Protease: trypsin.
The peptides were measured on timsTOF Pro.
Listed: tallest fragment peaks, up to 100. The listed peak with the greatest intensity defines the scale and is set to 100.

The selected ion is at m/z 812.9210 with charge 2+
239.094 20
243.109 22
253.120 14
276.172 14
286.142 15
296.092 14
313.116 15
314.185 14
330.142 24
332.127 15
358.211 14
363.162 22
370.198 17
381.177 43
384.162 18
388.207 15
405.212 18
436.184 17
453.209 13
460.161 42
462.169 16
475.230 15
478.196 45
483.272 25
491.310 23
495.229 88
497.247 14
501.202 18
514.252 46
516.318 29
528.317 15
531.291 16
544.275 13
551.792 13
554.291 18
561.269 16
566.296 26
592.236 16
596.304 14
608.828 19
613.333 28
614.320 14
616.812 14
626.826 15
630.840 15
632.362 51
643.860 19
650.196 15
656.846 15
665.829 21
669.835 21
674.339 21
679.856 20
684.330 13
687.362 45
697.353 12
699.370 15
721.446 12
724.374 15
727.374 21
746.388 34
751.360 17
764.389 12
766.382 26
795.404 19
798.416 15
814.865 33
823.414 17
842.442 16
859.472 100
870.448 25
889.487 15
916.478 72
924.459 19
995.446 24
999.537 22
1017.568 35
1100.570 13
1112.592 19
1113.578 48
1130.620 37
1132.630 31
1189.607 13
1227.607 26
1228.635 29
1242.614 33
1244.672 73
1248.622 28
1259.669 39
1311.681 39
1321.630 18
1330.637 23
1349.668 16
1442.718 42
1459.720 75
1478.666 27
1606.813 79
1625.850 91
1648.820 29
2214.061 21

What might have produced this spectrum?
1. FKEINNLGTINQSF [high]

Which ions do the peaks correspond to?
y2 (253.120), y3 (381.177), y4 (495.229), y7 (766.382), y12 (1349.668), b2 (276.172), b3 (405.212), b6 (746.388), b7 (859.472), b8 (916.478), b10 (1130.620), b11 (1244.672), y3-18 (363.162), y4-17 (478.196), b5-18 (614.320), b7-17 (842.442), b9-18 (999.537), b10-18 (1112.592), b10-17 (1113.578), b13-17 (1442.718), NQS internal (330.142)

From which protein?
Transporter (SAMN05444388_102590, A0A1M5JLB0), residues 168 to 181; the same sequence is also encoded elsewhere (other genes: 1).

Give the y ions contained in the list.
y2, y3, y4, y7 and y12.

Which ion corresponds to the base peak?
Ion b7 is the peak at m/z 859.472: the first 7 residues (FKEINNL), charge 1+.